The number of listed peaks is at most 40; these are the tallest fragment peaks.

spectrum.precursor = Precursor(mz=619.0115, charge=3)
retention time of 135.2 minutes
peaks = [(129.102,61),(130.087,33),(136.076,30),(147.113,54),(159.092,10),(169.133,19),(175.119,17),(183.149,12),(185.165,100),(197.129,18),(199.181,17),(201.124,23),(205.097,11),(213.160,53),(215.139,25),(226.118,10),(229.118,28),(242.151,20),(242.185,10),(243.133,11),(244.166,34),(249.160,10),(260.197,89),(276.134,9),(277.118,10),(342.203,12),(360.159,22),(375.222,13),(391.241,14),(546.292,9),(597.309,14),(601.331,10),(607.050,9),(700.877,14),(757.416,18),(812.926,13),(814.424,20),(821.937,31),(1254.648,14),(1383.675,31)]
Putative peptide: IVELEEELRVVGNN[+0.9840]LK
Match probability: 85%
PTMs: deamidation on N14; Bond coverage: 7 of 15; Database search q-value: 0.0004; Protein's organism: Caenorhabditis elegans; Measured neutral mass: 1854.013 Da; Residues whose order the peaks leave open: I1-V2, E5-V11, G12-N13
Peaks accounted for: y1 = 147.113, y2 = 260.197, y3 = 375.222, y5 = 546.292, y12 2+ = 700.877, y13 2+ = 757.416, y14 2+ = 821.937, b2 = 213.160, b3 = 342.203, y1-H2O = 129.102, y1-NH3 = 130.087, y2-H2O = 242.185, y14-H2O 2+ = 812.926, a2 = 185.165, int(VE-CO) = 201.124, int(EL-CO) = 215.139, int(VE) = 229.118, int(EL) = 243.133

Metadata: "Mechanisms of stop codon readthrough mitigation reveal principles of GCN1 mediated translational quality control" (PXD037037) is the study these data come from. Organisms in this study: Caenorhabditis elegans and Homo sapiens. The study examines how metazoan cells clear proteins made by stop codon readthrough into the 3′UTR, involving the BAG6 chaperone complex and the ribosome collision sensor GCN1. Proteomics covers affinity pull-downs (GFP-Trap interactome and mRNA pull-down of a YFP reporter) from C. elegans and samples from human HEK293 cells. Protein cleavage by trypsin. Run on Q Exactive HF, fragmented with HCD.